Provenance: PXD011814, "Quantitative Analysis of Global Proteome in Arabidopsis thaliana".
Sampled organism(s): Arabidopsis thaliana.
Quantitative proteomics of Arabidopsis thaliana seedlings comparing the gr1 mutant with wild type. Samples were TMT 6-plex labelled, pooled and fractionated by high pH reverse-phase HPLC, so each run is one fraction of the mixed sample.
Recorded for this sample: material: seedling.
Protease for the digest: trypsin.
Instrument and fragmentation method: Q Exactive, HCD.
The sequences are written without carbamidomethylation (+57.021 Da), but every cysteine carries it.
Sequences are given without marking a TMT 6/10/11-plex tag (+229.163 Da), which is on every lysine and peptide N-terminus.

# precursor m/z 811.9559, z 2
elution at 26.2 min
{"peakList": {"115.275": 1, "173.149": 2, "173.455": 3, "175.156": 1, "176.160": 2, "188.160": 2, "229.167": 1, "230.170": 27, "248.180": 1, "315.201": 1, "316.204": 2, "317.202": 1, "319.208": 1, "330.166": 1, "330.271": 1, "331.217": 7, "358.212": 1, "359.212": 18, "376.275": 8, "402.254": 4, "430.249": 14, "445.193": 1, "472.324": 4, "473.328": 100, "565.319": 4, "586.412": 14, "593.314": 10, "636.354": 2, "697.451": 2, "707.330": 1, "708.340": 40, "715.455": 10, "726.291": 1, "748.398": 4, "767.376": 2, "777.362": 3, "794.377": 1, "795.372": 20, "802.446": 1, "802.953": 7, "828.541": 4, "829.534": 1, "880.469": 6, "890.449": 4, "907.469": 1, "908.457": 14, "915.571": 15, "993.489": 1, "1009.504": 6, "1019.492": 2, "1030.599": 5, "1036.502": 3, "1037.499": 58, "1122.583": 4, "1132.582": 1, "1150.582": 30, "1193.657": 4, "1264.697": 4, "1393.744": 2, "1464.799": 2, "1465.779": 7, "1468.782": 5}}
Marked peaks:
376.275,y1+
473.328,y2+
586.412,y3+
715.455,y4+
828.541,y5+
915.571,y6+
1030.599,y7+
1193.657,y8+
1264.697,y9+
359.212,b1+
430.249,b2+
593.314,b3+
708.340,b4+
795.372,b5+
908.457,b6+
1037.499,b7+
1150.582,b8+
697.451,y4-H2O+
777.362,b5-H2O+
890.449,b6-H2O+
1019.492,b7-H2O+
1132.582,b8-H2O+
331.217,a1+
402.254,a2+
565.319,a3+
767.376,a5+
1009.504,a7+
1122.583,a8+
802.953,prec-H2O++
330.166,int SIE
445.193,int DSIE
230.170,cleaved tag
Best match: EAYDSIEIPK (high, 99%)
Chemical formula: C68[13C]8H121N13[15N]2O23
Calculated mass: 1621.8969 Da
Cleavages seen: 9 of 9
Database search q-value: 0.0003
Measured neutral mass: 1621.897 Da
Order not fixed by the main ion series: none